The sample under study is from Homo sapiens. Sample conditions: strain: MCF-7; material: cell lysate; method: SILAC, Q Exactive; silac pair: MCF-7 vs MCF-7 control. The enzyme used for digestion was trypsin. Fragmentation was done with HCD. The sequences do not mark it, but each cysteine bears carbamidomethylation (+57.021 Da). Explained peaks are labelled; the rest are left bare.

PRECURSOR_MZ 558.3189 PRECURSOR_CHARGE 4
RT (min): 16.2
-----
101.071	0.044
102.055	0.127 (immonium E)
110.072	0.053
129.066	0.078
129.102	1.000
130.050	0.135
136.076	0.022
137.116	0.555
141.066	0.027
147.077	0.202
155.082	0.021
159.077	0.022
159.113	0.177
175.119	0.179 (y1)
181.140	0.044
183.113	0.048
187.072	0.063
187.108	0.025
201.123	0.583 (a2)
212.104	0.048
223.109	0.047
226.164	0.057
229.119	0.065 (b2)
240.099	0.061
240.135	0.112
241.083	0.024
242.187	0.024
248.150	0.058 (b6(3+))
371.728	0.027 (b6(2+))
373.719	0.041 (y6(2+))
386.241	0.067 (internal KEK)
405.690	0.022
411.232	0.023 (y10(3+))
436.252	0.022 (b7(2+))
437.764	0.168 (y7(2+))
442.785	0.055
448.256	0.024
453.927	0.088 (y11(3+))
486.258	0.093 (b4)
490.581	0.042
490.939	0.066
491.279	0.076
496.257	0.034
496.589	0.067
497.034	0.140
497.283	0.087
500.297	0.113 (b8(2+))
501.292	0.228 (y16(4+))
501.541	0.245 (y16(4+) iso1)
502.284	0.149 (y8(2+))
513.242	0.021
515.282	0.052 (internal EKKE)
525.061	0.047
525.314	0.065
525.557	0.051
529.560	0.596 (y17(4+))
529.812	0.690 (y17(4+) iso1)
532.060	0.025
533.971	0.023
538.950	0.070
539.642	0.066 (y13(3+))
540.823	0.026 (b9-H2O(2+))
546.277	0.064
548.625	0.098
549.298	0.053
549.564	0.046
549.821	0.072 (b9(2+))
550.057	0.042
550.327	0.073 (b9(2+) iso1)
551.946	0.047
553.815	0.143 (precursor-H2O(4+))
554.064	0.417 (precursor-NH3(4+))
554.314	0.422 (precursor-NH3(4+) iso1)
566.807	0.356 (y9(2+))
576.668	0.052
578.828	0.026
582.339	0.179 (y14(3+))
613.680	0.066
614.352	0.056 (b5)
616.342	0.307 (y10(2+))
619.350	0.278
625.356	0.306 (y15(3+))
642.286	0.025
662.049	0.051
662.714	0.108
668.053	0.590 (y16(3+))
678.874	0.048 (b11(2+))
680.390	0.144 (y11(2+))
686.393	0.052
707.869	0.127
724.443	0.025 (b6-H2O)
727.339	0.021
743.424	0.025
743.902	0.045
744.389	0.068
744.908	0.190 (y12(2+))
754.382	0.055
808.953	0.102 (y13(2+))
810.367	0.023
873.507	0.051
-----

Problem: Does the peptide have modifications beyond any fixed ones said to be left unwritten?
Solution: No, there is none to report.

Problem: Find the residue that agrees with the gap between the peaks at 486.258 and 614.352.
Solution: The gap equals 128.094 and corresponds to lysine (K), which has a residue mass of 128.095.

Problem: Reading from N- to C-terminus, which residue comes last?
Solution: Arginine (R)

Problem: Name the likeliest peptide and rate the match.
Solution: DLKEKKEKVEEKASRKER
Probability: 99%